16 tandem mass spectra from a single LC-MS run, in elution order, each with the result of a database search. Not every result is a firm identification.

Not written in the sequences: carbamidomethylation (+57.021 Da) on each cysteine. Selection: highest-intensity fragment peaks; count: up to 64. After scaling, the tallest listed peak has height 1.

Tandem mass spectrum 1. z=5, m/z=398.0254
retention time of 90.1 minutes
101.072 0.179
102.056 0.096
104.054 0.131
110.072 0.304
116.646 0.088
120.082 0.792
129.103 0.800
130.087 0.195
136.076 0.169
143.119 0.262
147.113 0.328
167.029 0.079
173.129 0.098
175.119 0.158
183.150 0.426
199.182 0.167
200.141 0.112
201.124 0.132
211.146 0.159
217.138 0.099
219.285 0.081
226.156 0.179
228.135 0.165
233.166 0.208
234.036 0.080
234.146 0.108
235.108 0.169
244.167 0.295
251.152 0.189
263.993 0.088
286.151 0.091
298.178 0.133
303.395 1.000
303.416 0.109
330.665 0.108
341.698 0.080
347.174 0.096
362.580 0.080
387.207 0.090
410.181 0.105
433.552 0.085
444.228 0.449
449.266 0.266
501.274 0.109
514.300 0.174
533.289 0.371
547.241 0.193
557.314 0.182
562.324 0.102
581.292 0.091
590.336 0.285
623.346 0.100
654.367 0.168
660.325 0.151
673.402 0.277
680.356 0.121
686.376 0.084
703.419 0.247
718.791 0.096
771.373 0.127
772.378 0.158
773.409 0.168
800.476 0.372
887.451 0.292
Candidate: SNHAHILNISPPLSMKPK picked at isotope +2
Reliability: 99%
Fragment matches: 147.113: y1, 244.167: y2, 590.336: y5, 703.419: y6, 800.476: y7, 449.266: y8++, 410.181: b4, 547.241: b5, 660.325: b6, 330.665: b6++, 773.409: b7, 387.207: b7++, 887.451: b8, 444.228: b8++, 129.103: y1-H2O, 130.087: y1-NH3, 226.156: y2-H2O, 298.178: int(ISP), 347.174: int(SMK), 557.314: int(PLSMK), 654.367: int(PPLSMK), 104.054: imm(M), 110.072: imm(H)

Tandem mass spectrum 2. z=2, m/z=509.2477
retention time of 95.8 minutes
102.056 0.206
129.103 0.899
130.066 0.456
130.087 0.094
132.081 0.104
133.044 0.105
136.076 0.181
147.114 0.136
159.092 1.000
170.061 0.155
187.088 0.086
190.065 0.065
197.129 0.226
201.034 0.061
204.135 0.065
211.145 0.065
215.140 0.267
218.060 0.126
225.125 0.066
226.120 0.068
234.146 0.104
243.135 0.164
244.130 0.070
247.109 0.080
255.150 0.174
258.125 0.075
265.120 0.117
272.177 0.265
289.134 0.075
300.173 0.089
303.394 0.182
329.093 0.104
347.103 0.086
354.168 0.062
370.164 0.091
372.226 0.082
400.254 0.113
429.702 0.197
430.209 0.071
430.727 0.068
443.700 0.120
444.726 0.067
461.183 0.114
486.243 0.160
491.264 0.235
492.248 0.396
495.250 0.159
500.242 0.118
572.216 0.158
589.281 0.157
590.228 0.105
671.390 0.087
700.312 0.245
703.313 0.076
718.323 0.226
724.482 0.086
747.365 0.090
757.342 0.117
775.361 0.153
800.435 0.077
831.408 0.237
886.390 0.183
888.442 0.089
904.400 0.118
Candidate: WLEGCKD[-18.0106]K
Reliability: 90%
Fragment matches: 147.114: y1, 244.130: y2, 372.226: y3, 589.281: y5, 718.323: y6, 831.408: y7, 300.173: b2, 129.103: y1-H2O, 130.087: y1-NH3, 226.120: y2-H2O, 700.312: y6-H2O, 757.342: b6-NH3, 272.177: a2, 500.242: p-H2O++, 329.093: int(EGC-H2O), 347.103: int(EGC), 102.056: imm(E), 133.044: imm(C(cam)), 159.092: imm(W)

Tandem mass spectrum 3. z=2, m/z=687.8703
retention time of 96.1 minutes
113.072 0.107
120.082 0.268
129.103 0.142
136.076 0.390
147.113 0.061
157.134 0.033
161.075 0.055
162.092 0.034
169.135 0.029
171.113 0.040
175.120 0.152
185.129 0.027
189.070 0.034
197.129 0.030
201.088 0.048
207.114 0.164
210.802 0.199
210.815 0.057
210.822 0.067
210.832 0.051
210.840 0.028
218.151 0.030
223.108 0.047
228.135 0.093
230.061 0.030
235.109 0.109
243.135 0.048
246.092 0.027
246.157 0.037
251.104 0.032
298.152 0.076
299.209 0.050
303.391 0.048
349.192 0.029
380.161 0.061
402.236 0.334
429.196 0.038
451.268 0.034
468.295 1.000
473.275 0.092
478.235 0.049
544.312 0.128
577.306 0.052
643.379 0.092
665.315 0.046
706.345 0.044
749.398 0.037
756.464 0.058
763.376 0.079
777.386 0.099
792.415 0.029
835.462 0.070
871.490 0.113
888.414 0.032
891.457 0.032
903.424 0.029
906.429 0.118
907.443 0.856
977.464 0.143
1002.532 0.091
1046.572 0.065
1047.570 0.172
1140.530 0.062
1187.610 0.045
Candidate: no reliable match

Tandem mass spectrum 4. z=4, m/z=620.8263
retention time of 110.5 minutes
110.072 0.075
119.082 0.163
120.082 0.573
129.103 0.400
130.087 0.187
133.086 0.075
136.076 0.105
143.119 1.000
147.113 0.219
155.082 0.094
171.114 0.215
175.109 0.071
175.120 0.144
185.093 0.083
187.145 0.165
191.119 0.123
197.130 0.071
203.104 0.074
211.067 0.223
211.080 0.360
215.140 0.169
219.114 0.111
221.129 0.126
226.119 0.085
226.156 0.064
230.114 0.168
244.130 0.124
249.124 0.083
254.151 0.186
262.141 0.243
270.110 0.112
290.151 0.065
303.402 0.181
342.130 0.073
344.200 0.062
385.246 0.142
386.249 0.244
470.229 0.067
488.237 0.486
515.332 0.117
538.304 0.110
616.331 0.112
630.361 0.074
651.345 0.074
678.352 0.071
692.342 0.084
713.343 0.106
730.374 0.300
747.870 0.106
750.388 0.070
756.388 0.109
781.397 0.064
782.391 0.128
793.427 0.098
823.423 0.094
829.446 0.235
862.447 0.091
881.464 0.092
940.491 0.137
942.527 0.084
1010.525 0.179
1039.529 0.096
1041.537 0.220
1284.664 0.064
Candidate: GITTFIVDRETPGLIVNKPEDK plus a calcium ion in place of two protons (+37.947 Da), site not determined
Reliability: 40%
Fragment matches: 147.113: y1, 262.141: y2, 488.237: y4, 616.331: y5, 730.374: y6, 244.130: y6+++, 829.446: y7, 942.527: y8, 171.114: b2, 713.343: b13++, 129.103: y1-H2O, 130.087: y1-NH3, 470.229: y4-H2O, 254.151: b3-H2O, 143.119: a2, 155.082: int(PG), 175.109: int(TT-CO), 185.093: int(TT-H2O), 187.145: int(IT-CO), 197.130: int(IT-H2O), 203.104: int(TT), 215.140: int(IT), 221.129: int(TF-CO), 226.156: int(KP), 249.124: int(TF), 342.130: int(PED), 120.082: imm(F)

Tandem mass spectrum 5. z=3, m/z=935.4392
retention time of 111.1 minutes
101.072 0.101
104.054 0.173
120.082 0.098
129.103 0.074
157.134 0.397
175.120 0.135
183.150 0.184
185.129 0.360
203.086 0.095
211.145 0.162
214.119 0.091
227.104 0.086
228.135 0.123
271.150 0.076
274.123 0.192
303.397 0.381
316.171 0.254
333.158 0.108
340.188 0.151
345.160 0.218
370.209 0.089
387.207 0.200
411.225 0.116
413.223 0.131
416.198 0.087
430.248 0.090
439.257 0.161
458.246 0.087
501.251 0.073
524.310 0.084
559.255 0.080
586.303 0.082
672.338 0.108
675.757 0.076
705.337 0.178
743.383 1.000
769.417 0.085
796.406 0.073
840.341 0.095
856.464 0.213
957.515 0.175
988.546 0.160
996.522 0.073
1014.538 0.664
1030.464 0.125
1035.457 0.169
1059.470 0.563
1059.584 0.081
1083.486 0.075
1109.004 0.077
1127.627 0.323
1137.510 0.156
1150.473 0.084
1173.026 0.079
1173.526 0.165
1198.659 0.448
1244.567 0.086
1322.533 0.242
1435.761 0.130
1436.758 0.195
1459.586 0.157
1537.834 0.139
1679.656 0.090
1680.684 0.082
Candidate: AIMAAAGVPIIN[+0.9840]GYHGDDQSDECLQR picked at isotope +2
Reliability: 90%
Fragment matches: 175.120: y1, 705.337: y5, 1035.457: y8, 1150.473: y9, 1322.533: y11, 1459.586: y12, 1679.656: y14, 840.341: y14++, 1059.470: y18++, 1109.004: y19++, 1137.510: y20++, 1173.026: y21++, 185.129: b2, 316.171: b3, 387.207: b4, 458.246: b5, 586.303: b7, 157.134: a2, 430.248: a5, 214.119: int(AAA), 228.135: int(AGV), 274.123: int(MAA), 345.160: int(MAAA), 439.257: int(PIIN[+0.9840]), 101.072: imm(Q), 104.054: imm(M), 1173.526: y21++ M+1

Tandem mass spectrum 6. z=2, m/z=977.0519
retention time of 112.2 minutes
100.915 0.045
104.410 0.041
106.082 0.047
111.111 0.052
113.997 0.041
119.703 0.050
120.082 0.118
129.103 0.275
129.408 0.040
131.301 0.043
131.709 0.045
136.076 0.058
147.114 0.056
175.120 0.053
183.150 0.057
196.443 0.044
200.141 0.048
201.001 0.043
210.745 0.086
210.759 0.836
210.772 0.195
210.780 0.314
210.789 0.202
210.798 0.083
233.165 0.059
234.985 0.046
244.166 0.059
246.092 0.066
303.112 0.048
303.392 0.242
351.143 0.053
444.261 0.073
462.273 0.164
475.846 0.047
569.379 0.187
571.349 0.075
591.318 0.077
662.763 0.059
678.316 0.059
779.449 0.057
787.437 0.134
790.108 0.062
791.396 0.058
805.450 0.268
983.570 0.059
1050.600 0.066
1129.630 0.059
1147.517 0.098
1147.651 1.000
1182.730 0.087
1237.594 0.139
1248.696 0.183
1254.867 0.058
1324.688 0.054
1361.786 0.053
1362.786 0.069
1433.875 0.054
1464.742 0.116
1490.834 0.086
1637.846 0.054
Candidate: YAKVELTPPTPADIPAIR picked at isotope +1
Reliability: 90%
Fragment matches: 175.120: y1, 569.379: y5, 1050.600: y10, 1147.651: y11, 1248.696: y12, 1361.786: y13, 1490.834: y14, 462.273: b4, 591.318: b5, 805.450: b7, 444.261: b4-H2O, 787.437: b7-H2O, 136.076: imm(Y), 1362.786: y13 M+1

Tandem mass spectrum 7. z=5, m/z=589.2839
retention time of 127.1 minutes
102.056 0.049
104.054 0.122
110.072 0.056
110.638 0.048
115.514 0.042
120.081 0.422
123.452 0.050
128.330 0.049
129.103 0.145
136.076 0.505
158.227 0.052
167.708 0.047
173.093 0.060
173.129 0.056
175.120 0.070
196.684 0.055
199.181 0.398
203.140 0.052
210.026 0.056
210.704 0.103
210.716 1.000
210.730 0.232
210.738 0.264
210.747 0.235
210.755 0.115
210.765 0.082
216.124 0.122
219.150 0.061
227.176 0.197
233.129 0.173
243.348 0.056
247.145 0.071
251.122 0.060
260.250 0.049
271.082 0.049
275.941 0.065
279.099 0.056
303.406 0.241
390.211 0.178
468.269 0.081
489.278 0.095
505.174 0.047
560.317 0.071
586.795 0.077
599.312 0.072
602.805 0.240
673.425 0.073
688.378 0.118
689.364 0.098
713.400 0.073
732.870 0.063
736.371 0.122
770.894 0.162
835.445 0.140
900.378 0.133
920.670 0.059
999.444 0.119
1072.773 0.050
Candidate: DSQDKYYVLSMFPYPSGNLHMGHVR picked at isotope +1
Reliability: 90%
Fragment matches: 175.120: y1, 468.269: y4, 599.312: y5, 736.371: y6, 602.805: y11++, 732.870: y13++, 900.378: b7, 999.444: b8, 104.054: imm(M), 110.072: imm(H), 120.081: imm(F), 136.076: imm(Y)

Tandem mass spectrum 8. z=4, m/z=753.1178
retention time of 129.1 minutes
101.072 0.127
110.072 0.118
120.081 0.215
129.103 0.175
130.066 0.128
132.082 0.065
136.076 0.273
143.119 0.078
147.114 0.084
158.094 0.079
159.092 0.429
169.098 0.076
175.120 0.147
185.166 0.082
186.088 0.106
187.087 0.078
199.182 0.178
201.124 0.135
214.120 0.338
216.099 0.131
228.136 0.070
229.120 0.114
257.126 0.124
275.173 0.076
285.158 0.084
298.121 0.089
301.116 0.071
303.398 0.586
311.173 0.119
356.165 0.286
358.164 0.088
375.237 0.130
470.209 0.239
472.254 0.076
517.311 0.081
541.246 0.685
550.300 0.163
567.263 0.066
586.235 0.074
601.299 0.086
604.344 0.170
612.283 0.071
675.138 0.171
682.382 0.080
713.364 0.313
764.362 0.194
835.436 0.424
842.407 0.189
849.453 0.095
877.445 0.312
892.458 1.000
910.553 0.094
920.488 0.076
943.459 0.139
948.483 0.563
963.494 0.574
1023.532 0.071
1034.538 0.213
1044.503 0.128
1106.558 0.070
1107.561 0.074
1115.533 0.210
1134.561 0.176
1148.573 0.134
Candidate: SRIDEYLAWQQTNMGVATTEYFQQK picked at isotope +2
Reliability: 95%
Fragment matches: 147.114: y1, 275.173: y2, 550.300: y4, 713.364: y5, 842.407: y6, 943.459: y7, 1044.503: y8, 1115.533: y9, 472.254: b4, 601.299: b5, 764.362: b6, 877.445: b7, 948.483: b8, 1134.561: b9, 129.103: y1-H2O, 849.453: a7, 920.488: a8, 228.136: int(GVA), 358.164: int(IDE), 101.072: imm(Q), 120.081: imm(F), 136.076: imm(Y), 159.092: imm(W)

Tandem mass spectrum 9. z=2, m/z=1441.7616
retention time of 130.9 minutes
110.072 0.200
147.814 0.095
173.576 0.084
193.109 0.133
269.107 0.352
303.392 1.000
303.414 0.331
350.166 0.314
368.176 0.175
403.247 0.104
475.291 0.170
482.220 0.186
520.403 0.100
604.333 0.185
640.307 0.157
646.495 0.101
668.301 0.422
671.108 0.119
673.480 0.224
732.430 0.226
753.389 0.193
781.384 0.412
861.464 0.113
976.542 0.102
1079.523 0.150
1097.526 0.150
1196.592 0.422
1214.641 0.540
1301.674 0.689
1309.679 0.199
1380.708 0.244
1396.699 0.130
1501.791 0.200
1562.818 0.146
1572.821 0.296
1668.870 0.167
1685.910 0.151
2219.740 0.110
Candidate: HMVNWITTNVLASISPQQEKETLNK picked at isotope +1
Reliability: 99%
Fragment matches: 475.291: y4, 604.333: y5, 732.430: y6, 861.464: y7, 1214.641: y10, 1301.674: y11, 1501.791: y13, 1572.821: y14, 1685.910: y15, 269.107: b2, 368.176: b3, 482.220: b4, 668.301: b5, 781.384: b6, 1097.526: b9, 1196.592: b10, 1309.679: b11, 1380.708: b12, 1668.870: y15-NH3, 350.166: b3-H2O, 1079.523: b9-H2O, 1562.818: b14-H2O, 640.307: a5, 753.389: a6, 110.072: imm(H)

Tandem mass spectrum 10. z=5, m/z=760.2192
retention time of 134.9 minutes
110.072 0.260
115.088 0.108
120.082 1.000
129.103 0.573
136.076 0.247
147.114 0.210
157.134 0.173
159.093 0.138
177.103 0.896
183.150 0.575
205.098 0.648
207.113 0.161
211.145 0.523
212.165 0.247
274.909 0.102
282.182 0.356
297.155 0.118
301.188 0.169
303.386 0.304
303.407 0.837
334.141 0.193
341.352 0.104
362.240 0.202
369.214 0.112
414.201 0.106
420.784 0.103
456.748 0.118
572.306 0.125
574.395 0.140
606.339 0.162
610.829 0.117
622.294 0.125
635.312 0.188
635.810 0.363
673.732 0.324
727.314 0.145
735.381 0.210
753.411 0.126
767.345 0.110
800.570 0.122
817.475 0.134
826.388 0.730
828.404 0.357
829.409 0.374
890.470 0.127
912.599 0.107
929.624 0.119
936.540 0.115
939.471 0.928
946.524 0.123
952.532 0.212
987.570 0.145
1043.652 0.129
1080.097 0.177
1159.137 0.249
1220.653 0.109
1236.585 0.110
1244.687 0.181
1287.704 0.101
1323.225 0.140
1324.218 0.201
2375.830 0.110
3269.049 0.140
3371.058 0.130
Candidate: GFEAGQHVIPLASGLGTWTTHAVYKEDQLLIVSKK picked at isotope +3
Reliability: 90%
Fragment matches: 147.114: y1, 362.240: y3, 574.395: y5, 800.570: y7, 1043.652: y9, 817.475: y14++, 936.540: y16++, 1080.097: y18++, 1159.137: y20++, 1287.704: y23++, 1323.225: y24++, 952.532: y26+++, 205.098: b2, 334.141: b3, 727.314: b7, 826.388: b8, 939.471: b9, 1220.653: b12, 610.829: b12++, 129.103: y1-H2O, 177.103: a2, 183.150: int(IP-CO), 211.145: int(IP), 282.182: int(PLA), 369.214: int(PLAS), 110.072: imm(H), 120.082: imm(F), 136.076: imm(Y), 159.093: imm(W)

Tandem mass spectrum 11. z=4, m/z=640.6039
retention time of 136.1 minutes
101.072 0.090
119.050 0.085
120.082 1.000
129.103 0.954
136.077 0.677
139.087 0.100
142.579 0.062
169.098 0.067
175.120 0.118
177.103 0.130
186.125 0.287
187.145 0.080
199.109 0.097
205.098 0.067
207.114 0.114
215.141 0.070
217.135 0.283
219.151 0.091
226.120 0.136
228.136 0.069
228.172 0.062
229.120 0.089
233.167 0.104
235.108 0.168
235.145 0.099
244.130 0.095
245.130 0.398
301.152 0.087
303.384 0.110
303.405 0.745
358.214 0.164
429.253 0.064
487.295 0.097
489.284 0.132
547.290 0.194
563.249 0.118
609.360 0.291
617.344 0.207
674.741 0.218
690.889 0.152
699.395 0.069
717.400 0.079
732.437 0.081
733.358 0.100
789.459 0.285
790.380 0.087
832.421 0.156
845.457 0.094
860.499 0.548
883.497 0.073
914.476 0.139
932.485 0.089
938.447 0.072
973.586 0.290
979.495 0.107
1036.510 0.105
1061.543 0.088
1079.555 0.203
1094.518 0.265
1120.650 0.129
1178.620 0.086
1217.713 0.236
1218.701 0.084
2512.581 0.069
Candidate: KNFVQIDSFVYPFIAGTNTIKR picked at isotope +1
Reliability: 99%
Fragment matches: 175.120: y1, 732.437: y6, 789.459: y7, 860.499: y8, 973.586: y9, 487.295: y9++, 1120.650: y10, 1217.713: y11, 609.360: y11++, 690.889: y12++, 489.284: b4, 617.344: b5, 845.457: b7, 932.485: b8, 1079.555: b9, 1178.620: b10, 358.214: y6-NH3++, 226.120: b2-NH3, 914.476: b8-H2O, 1061.543: b9-H2O, 187.145: int(TI-CO), 207.114: int(SF-CO), 215.141: int(TI), 217.135: int(PF-CO), 228.136: int(VQ), 229.120: int(ID), 235.108: int(SF), 245.130: int(PF), 429.253: int(PFIA), 101.072: imm(Q), 120.082: imm(F), 136.077: imm(Y)

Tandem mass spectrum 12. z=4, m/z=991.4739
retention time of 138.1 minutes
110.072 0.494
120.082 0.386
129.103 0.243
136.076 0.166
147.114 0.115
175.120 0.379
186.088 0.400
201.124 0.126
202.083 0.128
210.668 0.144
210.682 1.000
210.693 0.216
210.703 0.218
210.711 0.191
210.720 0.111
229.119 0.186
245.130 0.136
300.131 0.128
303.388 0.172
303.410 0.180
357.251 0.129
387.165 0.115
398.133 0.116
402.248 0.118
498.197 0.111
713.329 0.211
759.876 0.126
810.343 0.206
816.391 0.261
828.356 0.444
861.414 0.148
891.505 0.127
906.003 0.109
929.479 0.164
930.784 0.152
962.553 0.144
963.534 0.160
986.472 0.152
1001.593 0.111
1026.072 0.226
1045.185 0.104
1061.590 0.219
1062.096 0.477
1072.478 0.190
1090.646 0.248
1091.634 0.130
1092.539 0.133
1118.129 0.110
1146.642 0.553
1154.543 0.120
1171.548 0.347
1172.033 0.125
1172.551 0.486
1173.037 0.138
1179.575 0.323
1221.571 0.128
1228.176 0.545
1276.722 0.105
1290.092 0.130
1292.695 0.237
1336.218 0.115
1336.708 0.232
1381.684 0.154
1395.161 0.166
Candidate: EGFEHLDPFVPIHVENYTDKEFHSYISYYLDR picked at isotope +3
Reliability: 90%
Fragment matches: 175.120: y1, 816.391: y6, 929.479: y7, 1092.539: y8, 1179.575: y9, 1172.033: y18++, 1221.571: y19++, 1290.092: y20++, 1395.161: y22++, 713.329: b6, 828.356: b7, 1072.478: b9, 1171.548: b10, 1381.684: b12, 759.876: b13++, 810.343: b7-H2O, 986.472: p-NH3++++, 110.072: imm(H), 120.082: imm(F), 136.076: imm(Y), 1172.551: b10 M+1

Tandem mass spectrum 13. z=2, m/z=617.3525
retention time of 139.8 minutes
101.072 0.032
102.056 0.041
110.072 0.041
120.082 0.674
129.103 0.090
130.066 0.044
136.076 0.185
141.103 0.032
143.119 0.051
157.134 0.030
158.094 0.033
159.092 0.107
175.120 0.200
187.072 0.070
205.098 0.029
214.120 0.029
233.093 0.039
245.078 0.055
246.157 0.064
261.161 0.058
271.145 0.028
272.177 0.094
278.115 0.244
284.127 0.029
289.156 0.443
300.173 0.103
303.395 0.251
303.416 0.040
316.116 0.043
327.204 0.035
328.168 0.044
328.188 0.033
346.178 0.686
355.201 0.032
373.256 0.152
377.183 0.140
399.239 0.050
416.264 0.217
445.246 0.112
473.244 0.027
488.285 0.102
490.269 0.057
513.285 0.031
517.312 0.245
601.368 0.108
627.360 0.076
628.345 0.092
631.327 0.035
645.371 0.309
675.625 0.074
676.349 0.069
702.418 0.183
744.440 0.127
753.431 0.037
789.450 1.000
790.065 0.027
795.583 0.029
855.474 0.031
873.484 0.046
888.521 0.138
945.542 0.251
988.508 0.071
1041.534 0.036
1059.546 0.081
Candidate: [+27.9949]-LFGVSTLDVVR
Reliability: 85%
Fragment matches: 175.120: y1, 373.256: y3, 488.285: y4, 601.368: y5, 702.418: y6, 789.450: y7, 888.521: y8, 945.542: y9, 289.156: b2, 346.178: b3, 445.246: b4, 158.094: y1-NH3, 271.145: b2-H2O, 328.168: b3-H2O, 261.161: a2, 205.098: int(FG), 328.188: int(LDV), 120.082: imm(F)

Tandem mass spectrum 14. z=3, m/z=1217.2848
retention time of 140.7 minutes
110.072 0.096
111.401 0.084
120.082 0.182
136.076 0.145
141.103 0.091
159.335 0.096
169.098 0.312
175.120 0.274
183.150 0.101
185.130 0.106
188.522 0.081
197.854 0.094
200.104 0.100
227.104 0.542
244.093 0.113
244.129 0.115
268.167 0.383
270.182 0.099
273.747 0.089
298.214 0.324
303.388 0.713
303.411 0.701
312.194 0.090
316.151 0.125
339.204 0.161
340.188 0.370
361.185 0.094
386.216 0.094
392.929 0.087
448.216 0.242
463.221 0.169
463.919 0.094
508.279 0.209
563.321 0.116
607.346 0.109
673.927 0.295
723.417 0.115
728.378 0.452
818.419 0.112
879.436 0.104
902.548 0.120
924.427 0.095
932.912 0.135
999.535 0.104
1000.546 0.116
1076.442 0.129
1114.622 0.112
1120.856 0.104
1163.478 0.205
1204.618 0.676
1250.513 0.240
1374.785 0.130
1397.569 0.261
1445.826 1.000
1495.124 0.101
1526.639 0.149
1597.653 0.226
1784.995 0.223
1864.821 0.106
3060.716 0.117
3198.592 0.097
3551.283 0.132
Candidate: LALLSTFRPDFLAPELPAVAEFSSGETM[+15.9949]GHSADR picked at isotope +1
Reliability: 90%
Fragment matches: 175.120: y1, 361.185: y3, 448.216: y4, 1076.442: y10, 1163.478: y11, 1250.513: y12, 1397.569: y13, 1526.639: y14, 1597.653: y15, 1864.821: y18, 932.912: y18++, 185.130: b2, 298.214: b3, 902.548: b8, 1114.622: b10, 1374.785: b12, 1445.826: b13, 723.417: b13++, 1784.995: b16, 268.167: int(PAV), 339.204: int(PAVA), 340.188: int(PEL), 508.279: int(PELPA), 607.346: int(PELPAV), 110.072: imm(H), 120.082: imm(F)

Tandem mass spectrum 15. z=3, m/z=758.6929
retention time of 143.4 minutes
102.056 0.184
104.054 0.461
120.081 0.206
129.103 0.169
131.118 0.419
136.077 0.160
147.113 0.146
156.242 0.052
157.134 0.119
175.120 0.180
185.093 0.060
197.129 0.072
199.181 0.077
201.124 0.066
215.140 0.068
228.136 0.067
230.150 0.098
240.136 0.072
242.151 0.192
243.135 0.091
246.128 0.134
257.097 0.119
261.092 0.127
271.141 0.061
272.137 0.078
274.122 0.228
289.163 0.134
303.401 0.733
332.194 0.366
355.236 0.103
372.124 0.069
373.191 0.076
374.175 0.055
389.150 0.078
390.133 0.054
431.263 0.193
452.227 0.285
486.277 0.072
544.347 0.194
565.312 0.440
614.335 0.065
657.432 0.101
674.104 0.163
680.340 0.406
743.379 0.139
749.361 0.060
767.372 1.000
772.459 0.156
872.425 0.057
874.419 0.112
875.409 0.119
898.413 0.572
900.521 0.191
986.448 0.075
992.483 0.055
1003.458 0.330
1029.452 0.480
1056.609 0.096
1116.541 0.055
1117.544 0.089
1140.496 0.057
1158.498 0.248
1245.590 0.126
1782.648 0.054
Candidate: LQLMQEMEIEMMSDLYNR
Reliability: 90%
Fragment matches: 175.120: y1, 289.163: y2, 452.227: y3, 565.312: y4, 680.340: y5, 767.372: y6, 898.413: y7, 1029.452: y8, 1158.498: y9, 242.151: b2, 355.236: b3, 486.277: b4, 614.335: b5, 743.379: b6, 874.419: b7, 1003.458: b8, 1116.541: b9, 1245.590: b10, 272.137: y2-NH3, 749.361: y6-H2O, 1140.496: y9-H2O, 215.140: int(EI-CO), 243.135: int(EI), 261.092: int(EM), 372.124: int(EME-H2O), 373.191: int(QLM), 374.175: int(MEI), 389.150: int(MQE), 390.133: int(EME), 102.056: imm(E), 104.054: imm(M), 136.077: imm(Y)

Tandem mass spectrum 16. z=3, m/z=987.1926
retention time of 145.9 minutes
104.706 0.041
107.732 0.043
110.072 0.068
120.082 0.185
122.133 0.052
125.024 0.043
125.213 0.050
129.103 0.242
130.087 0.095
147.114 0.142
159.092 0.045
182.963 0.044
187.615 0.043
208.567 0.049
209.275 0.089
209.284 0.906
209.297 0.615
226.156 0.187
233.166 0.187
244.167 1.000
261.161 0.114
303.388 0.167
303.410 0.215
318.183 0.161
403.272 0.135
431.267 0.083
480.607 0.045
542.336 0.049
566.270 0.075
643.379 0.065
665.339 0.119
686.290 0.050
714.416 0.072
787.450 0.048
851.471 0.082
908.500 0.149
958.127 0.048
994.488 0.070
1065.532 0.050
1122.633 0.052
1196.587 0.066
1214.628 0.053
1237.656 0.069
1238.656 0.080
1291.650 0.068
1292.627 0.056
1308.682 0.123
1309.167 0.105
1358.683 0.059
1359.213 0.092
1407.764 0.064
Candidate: IFGIQSFCKDLLEVADTLGHATQAVPK picked at isotope +1
Reliability: 99%
Fragment matches: 147.114: y1, 244.167: y2, 542.336: y5, 643.379: y6, 714.416: y7, 851.471: y8, 908.500: y9, 1122.633: y11, 1237.656: y12, 1407.764: y14, 261.161: b2, 318.183: b3, 431.267: b4, 1196.587: b10, 129.103: y1-H2O, 130.087: y1-NH3, 226.156: y2-H2O, 1291.650: b11-H2O, 233.166: a2, 403.272: a4, 110.072: imm(H), 120.082: imm(F), 1238.656: y12 M+1

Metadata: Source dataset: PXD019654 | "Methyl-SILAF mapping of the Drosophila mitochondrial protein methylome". Sample: Drosophila melanogaster. Digestion enzyme: trypsin. Acquired with HCD fragmentation.